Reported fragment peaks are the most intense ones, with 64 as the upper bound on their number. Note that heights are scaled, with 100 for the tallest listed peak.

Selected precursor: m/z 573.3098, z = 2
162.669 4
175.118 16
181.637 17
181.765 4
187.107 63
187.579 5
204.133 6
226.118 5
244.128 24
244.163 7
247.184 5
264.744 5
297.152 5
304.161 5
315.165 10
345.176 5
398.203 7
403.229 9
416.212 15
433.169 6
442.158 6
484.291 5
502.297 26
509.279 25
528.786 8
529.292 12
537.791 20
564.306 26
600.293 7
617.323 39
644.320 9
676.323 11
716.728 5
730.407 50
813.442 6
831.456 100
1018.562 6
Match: AGK(cm)TLDVVER (confidence 75%); else something unlisted (confidence 25%)
Measured neutral mass: 1144.605 Da
Annotated peaks: y7 831.456, y6 730.407, y5 617.323, y4 502.297, p-H2O++ 564.306, y8++ 509.279, int(GK(cm)) 244.128, y9++ 537.791, y1 175.118, b4 416.212, b5 529.292, b3 315.165, y3 403.229, b6 644.320, y9-H2O++ 528.786, y5-NH3 600.293, b4-H2O 398.203, y7-H2O 813.442, int(GK(cm)T) 345.176, b3-H2O 297.152, y2 304.161

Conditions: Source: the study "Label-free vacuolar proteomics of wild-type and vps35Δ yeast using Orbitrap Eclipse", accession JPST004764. The sample originates from Saccharomyces cerevisiae. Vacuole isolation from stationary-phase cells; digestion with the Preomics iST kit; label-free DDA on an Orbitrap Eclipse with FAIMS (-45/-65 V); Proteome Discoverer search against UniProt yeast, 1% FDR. Recorded for this sample: strain: BY4741; material: isolated vacuoles; genotype: vps35 deletion; time: stationary phase. For digestion, trypsin was used. Mass spectrometer: Orbitrap Eclipse. Fragmentation method: HCD.